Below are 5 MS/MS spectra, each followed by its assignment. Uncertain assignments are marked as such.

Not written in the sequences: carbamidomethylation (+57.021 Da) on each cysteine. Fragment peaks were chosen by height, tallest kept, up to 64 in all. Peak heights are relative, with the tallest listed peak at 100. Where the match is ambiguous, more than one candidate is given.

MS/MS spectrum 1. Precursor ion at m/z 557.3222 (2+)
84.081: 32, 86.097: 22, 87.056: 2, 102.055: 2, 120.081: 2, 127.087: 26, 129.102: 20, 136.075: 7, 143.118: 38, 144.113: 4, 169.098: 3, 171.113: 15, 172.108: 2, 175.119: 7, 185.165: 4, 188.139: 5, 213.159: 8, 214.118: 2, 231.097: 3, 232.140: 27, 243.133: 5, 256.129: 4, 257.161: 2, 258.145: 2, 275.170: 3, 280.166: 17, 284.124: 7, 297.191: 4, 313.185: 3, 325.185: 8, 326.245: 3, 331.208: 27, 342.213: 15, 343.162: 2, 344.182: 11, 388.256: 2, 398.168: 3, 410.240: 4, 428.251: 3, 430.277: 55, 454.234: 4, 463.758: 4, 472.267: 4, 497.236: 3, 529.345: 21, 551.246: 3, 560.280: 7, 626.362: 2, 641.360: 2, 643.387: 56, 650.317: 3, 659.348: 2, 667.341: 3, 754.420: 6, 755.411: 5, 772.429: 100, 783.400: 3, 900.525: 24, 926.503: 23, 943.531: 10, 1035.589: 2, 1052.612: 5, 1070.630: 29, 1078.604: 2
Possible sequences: {"GLK[+43.0058]ENVVVGR": "90%"}
Molecular formula: C47H84N16O15; Calculated monoisotopic mass: 1112.6302 Da; Measured neutral mass: 1112.630 Da; Residues the ladder does not order: G1-L2
Identified fragments:
84.081: 32 (?), 86.097: 22 (Imm-L/I), 87.056: 2 (Imm-N), 102.055: 2 (Imm-E), 120.081: 2 (?), 127.087: 26 (?), 129.102: 20 (?), 136.075: 7 (?), 143.118: 38 (a2), 144.113: 4 (?), 169.098: 3 (?), 171.113: 15 (b2), 172.108: 2 (?), 175.119: 7 (y1), 185.165: 4 (?), 188.139: 5 (?), 213.159: 8 (?), 214.118: 2 (internal NV), 231.097: 3 (?), 232.140: 27 (y2), 243.133: 5 (?), 256.129: 4 (?), 257.161: 2 (?), 258.145: 2 (?), 275.170: 3 (?), 280.166: 17 (?), 284.124: 7 (?), 297.191: 4 (?), 313.185: 3 (internal NVV), 325.185: 8 (b3-NH3), 326.245: 3 (?), 331.208: 27 (y3), 342.213: 15 (b3), 343.162: 2 (internal ENV), 344.182: 11 (?), 388.256: 2 (?), 398.168: 3 (?), 410.240: 4 (?), 428.251: 3 (?), 430.277: 55 (y4), 454.234: 4 (b4-NH3), 463.758: 4 (y8-NH3 2+), 472.267: 4 (y8 2+), 497.236: 3 (?), 529.345: 21 (y5), 551.246: 3 (?), 560.280: 7 (?), 626.362: 2 (y6-NH3), 641.360: 2 (?), 643.387: 56 (y6), 650.317: 3 (?), 659.348: 2 (?), 667.341: 3 (b6-NH3), 754.420: 6 (y7-H2O), 755.411: 5 (?), 772.429: 100 (y7), 783.400: 3 (?), 900.525: 24 (?), 926.503: 23 (y8-NH3), 943.531: 10 (y8), 1035.589: 2 (?), 1052.612: 5 (?), 1070.630: 29 (?), 1078.604: 2 (?)

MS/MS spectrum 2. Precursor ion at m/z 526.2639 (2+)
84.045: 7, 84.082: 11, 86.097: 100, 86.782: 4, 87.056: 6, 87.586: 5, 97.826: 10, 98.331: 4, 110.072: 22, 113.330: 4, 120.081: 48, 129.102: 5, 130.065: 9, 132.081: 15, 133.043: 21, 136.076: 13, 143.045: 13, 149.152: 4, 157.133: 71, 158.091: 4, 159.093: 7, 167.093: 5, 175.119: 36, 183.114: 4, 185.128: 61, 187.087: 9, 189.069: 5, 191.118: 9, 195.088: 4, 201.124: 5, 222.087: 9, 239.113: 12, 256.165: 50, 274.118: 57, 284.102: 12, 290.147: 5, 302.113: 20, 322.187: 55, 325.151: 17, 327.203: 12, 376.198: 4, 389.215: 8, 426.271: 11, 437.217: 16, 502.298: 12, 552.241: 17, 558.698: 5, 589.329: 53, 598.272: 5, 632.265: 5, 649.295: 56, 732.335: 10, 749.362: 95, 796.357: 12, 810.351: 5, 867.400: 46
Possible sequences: {"AIAFPN[+0.9840]DFR": "99%"}
Molecular formula: C49H70N12O14; Calculated monoisotopic mass: 1050.5134 Da; Measured neutral mass: 1050.513 Da; Residues the ladder does not order: A1-I2
Identified fragments:
84.045: 7 (?), 84.082: 11 (?), 86.097: 100 (Imm-L/I), 86.782: 4 (?), 87.056: 6 (?), 87.586: 5 (?), 97.826: 10 (?), 98.331: 4 (?), 110.072: 22 (?), 113.330: 4 (?), 120.081: 48 (Imm-F), 129.102: 5 (?), 130.065: 9 (?), 132.081: 15 (?), 133.043: 21 (?), 136.076: 13 (?), 143.045: 13 (?), 149.152: 4 (?), 157.133: 71 (a2), 158.091: 4 (y1-NH3), 159.093: 7 (?), 167.093: 5 (?), 175.119: 36 (y1), 183.114: 4 (?), 185.128: 61 (b2), 187.087: 9 (?), 189.069: 5 (?), 191.118: 9 (?), 195.088: 4 (?), 201.124: 5 (?), 222.087: 9 (?), 239.113: 12 (?), 256.165: 50 (b3), 274.118: 57 (?), 284.102: 12 (?), 290.147: 5 (?), 302.113: 20 (?), 322.187: 55 (y2), 325.151: 17 (y5 2+), 327.203: 12 (?), 376.198: 4 (?), 389.215: 8 (?), 426.271: 11 (?), 437.217: 16 (y3), 502.298: 12 (?), 552.241: 17 (y4), 558.698: 5 (?), 589.329: 53 (?), 598.272: 5 (?), 632.265: 5 (y5-NH3), 649.295: 56 (y5), 732.335: 10 (?), 749.362: 95 (?), 796.357: 12 (y6), 810.351: 5 (?), 867.400: 46 (y7)

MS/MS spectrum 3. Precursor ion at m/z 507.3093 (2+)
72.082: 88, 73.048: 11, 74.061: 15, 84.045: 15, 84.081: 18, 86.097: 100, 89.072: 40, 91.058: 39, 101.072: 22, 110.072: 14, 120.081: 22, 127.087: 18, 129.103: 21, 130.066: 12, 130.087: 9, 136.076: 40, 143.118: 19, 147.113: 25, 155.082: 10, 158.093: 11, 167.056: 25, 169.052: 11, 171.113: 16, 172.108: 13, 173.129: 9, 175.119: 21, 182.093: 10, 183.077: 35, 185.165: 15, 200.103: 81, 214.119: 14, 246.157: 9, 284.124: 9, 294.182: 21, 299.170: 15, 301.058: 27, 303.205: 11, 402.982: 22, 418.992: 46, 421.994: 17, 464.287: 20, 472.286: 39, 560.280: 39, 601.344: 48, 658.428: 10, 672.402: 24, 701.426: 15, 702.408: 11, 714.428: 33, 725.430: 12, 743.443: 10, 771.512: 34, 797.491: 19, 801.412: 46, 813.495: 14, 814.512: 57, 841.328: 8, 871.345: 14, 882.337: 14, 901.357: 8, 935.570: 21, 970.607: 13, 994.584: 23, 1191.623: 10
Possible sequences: {"AQLNK[+43.0058]LGVK": "90%"}
Molecular formula: C44H80N14O13; Calculated monoisotopic mass: 1012.6029 Da; Measured neutral mass: 1012.604 Da; Residues the ladder does not order: A1-Q2, N4-L6, G7-V8
Identified fragments:
72.082: 88 (Imm-V), 73.048: 11 (?), 74.061: 15 (?), 84.045: 15 (Imm-Q-NH3), 84.081: 18 (Imm-K-NH3), 86.097: 100 (Imm-L/I), 89.072: 40 (?), 91.058: 39 (?), 101.072: 22 (Imm-Q), 110.072: 14 (?), 120.081: 22 (?), 127.087: 18 (?), 129.103: 21 (y1-H2O), 130.066: 12 (?), 130.087: 9 (y1-NH3), 136.076: 40 (?), 143.118: 19 (?), 147.113: 25 (y1), 155.082: 10 (?), 158.093: 11 (?), 167.056: 25 (?), 169.052: 11 (?), 171.113: 16 (?), 172.108: 13 (a2), 173.129: 9 (?), 175.119: 21 (?), 182.093: 10 (b2-H2O), 183.077: 35 (b2-NH3), 185.165: 15 (?), 200.103: 81 (b2), 214.119: 14 (?), 246.157: 9 (?), 284.124: 9 (?), 294.182: 21 (?), 299.170: 15 (?), 301.058: 27 (?), 303.205: 11 (y3), 402.982: 22 (?), 418.992: 46 (?), 421.994: 17 (?), 464.287: 20 (?), 472.286: 39 (?), 560.280: 39 (?), 601.344: 48 (?), 658.428: 10 (?), 672.402: 24 (?), 701.426: 15 (y6), 702.408: 11 (?), 714.428: 33 (?), 725.430: 12 (?), 743.443: 10 (?), 771.512: 34 (?), 797.491: 19 (y7-NH3), 801.412: 46 (?), 813.495: 14 (?), 814.512: 57 (y7), 841.328: 8 (?), 871.345: 14 (?), 882.337: 14 (?), 901.357: 8 (?), 935.570: 21 (?), 970.607: 13 (?), 994.584: 23 (?), 1191.623: 10 (?)

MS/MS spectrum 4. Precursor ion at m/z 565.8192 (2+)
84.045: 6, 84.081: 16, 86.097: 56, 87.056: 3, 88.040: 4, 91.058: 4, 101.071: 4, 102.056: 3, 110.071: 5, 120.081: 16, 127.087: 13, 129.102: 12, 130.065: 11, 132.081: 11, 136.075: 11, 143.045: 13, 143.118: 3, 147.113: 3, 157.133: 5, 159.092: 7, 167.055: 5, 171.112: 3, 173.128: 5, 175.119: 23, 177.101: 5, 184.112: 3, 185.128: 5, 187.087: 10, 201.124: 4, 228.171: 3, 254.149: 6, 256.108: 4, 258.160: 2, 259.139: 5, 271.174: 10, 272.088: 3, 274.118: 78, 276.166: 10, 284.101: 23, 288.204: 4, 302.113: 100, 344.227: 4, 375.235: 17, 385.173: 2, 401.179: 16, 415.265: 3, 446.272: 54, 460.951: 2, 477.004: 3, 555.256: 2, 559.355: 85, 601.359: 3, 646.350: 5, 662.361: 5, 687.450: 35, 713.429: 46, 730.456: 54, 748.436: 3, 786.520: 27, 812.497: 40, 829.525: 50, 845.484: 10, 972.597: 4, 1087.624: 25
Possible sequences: {"DWVK[+43.0058]LAVTR": "90%"}
Molecular formula: C51H83N15O14; Calculated monoisotopic mass: 1129.6244 Da; Measured neutral mass: 1129.624 Da; Residues the ladder does not order: D1-W2
Identified fragments:
84.045: 6 (?), 84.081: 16 (?), 86.097: 56 (Imm-L/I), 87.056: 3 (?), 88.040: 4 (a1), 91.058: 4 (?), 101.071: 4 (?), 102.056: 3 (?), 110.071: 5 (?), 120.081: 16 (?), 127.087: 13 (?), 129.102: 12 (?), 130.065: 11 (?), 132.081: 11 (?), 136.075: 11 (?), 143.045: 13 (?), 143.118: 3 (internal AV-CO), 147.113: 3 (?), 157.133: 5 (internal LA-CO), 159.092: 7 (Imm-W), 167.055: 5 (?), 171.112: 3 (internal AV), 173.128: 5 (internal VT-CO), 175.119: 23 (y1), 177.101: 5 (?), 184.112: 3 (?), 185.128: 5 (internal LA), 187.087: 10 (?), 201.124: 4 (internal VT), 228.171: 3 (?), 254.149: 6 (?), 256.108: 4 (?), 258.160: 2 (?), 259.139: 5 (y2-NH3), 271.174: 10 (y5-H2O 2+), 272.088: 3 (?), 274.118: 78 (a2), 276.166: 10 (y2), 284.101: 23 (b2-H2O), 288.204: 4 (?), 302.113: 100 (b2), 344.227: 4 (?), 375.235: 17 (y3), 385.173: 2 (?), 401.179: 16 (b3), 415.265: 3 (y7 2+), 446.272: 54 (y4), 460.951: 2 (?), 477.004: 3 (?), 555.256: 2 (b4-NH3), 559.355: 85 (y5), 601.359: 3 (?), 646.350: 5 (?), 662.361: 5 (?), 687.450: 35 (?), 713.429: 46 (y6-NH3), 730.456: 54 (y6), 748.436: 3 (?), 786.520: 27 (?), 812.497: 40 (y7-NH3), 829.525: 50 (y7), 845.484: 10 (?), 972.597: 4 (?), 1087.624: 25 (?)

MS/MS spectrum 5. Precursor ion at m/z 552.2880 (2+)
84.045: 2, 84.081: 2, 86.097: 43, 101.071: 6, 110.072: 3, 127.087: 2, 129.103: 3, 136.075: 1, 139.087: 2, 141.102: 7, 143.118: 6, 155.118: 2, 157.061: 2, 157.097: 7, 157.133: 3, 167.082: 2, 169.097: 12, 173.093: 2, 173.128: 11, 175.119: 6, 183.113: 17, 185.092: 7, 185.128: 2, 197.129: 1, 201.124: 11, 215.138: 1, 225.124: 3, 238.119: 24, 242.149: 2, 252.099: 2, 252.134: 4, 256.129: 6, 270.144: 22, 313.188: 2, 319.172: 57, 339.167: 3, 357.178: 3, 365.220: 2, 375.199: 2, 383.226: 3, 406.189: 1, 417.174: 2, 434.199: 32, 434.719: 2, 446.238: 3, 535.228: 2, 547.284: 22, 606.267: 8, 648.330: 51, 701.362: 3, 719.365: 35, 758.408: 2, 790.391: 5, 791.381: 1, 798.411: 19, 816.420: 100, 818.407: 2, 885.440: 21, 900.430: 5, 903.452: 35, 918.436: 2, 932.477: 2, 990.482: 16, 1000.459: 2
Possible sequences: {"LAQALAEACR picked at isotope +1": "65%"}
Measured neutral mass: 1102.561 Da (M+1 peak)
Identified fragments:
84.045: 2 (Imm-E-H2O), 84.081: 2 (?), 86.097: 43 (Imm-L/I), 101.071: 6 (Imm-Q), 110.072: 3 (?), 127.087: 2 (?), 129.103: 3 (?), 136.075: 1 (?), 139.087: 2 (?), 141.102: 7 (?), 143.118: 6 (?), 155.118: 2 (?), 157.061: 2 (?), 157.097: 7 (?), 157.133: 3 (a2), 167.082: 2 (?), 169.097: 12 (?), 173.093: 2 (?), 173.128: 11 (?), 175.119: 6 (y1), 183.113: 17 (?), 185.092: 7 (?), 185.128: 2 (b2), 197.129: 1 (?), 201.124: 11 (?), 215.138: 1 (?), 225.124: 3 (?), 238.119: 24 (?), 242.149: 2 (?), 252.099: 2 (?), 252.134: 4 (?), 256.129: 6 (?), 270.144: 22 (?), 313.188: 2 (b3), 319.172: 57 (?), 339.167: 3 (?), 357.178: 3 (?), 365.220: 2 (?), 375.199: 2 (?), 383.226: 3 (?), 406.189: 1 (y3), 417.174: 2 (?), 434.199: 32 (?), 434.719: 2 (?), 446.238: 3 (?), 535.228: 2 (y4), 547.284: 22 (?), 606.267: 8 (y5), 648.330: 51 (?), 701.362: 3 (?), 719.365: 35 (?), 758.408: 2 (?), 790.391: 5 (y7), 791.381: 1 (?), 798.411: 19 (?), 816.420: 100 (?), 818.407: 2 (?), 885.440: 21 (?), 900.430: 5 (y8-H2O), 903.452: 35 (?), 918.436: 2 (y8), 932.477: 2 (?), 990.482: 16 (?), 1000.459: 2 (?)

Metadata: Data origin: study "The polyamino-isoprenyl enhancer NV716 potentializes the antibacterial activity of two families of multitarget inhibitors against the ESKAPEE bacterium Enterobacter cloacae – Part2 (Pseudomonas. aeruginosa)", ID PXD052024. The biological source of the sample is Pseudomonas aeruginosa BWHPSA046. For digestion, trypsin was used. Acquisition instrument: Q Exactive Plus. The software merged each recognised isotope cluster into one peak at charge 1.